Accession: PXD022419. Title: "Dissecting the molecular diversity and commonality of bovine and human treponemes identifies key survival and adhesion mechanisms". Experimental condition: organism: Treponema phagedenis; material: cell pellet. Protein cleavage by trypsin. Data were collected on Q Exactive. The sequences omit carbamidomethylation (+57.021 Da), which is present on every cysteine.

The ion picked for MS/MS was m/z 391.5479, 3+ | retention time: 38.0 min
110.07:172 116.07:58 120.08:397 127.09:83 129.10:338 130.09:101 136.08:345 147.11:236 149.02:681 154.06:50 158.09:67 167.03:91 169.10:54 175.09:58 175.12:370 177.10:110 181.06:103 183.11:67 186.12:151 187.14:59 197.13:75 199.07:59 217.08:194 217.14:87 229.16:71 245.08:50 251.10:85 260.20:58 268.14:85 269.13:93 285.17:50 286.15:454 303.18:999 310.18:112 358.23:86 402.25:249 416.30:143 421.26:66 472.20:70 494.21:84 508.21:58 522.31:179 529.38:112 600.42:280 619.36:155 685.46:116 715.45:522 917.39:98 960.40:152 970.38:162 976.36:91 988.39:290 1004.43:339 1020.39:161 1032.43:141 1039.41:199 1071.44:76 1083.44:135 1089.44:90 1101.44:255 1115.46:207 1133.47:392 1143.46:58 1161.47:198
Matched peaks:
  715.45 y6
  175.12 y1
  600.42 y5
  217.08 a2
  416.30 y3
  529.38 y4
  358.23 y6^2
  158.09 y1-17
  245.08 b2
Possible peptides:
1) DENVDALIKR (0.99)
Precursor error: +1.8 ppm | Explained intensity: 16% | Bond coverage: 6 of 9 | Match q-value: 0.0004 | Source protein: Aminotransferase class V-fold PLP-dependent enzyme (FUT82_07715, A0A0B7GV82) | Position in protein: 331-340 | Measured neutral mass: 1171.622 Da | Order not fixed by the main ion series: D1-E2, N3-V4, I8-K9